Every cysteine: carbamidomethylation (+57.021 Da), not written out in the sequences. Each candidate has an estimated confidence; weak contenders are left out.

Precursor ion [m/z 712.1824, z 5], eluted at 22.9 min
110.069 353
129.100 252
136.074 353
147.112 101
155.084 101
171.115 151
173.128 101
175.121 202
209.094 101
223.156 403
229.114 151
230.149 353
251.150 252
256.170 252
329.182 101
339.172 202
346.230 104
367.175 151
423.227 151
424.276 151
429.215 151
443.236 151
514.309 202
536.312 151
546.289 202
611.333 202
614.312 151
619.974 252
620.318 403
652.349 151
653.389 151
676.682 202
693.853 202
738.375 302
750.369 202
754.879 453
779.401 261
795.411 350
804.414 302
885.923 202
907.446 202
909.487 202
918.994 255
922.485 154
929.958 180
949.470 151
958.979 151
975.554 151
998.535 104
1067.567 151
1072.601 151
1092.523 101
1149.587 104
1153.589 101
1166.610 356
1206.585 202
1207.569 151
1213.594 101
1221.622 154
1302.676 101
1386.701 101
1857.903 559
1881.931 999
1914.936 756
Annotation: [(175.121, "y1 +R"), (922.485, "y7"), (1221.622, "y10 +GNK"), (611.333, "y10 2+"), (754.879, "y13 2+ +GTE"), (804.414, "y14 2+ +V"), (1072.601, "y20 2+"), (367.175, "b4"), (429.215, "b12 3+"), (918.994, "b18 2+"), (975.554, "b19 2+ +I"), (795.411, "y14-H2O 2+"), (110.069, "imm. H")]
Putative peptide: AASHPHHFLSVTKPGVVAIVGTEGNKDCFVILR
Assignment confidence: 0.90
Lower-ranked matches: nothing close
Elemental formula: C160H254N46O44S
Precursor error: -0.5 ppm
Backbone bonds with an ion: 9 of 32
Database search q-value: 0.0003
Observed mass: 3555.876 Da

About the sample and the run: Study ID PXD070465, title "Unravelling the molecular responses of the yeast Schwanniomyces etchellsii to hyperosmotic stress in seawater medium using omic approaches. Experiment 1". The sample: organism: Schwanniomyces etchellsii; strain: CECT 11406; material: yeast cells. Cleavage enzyme: trypsin. Data acquired on TripleTOF 6600+.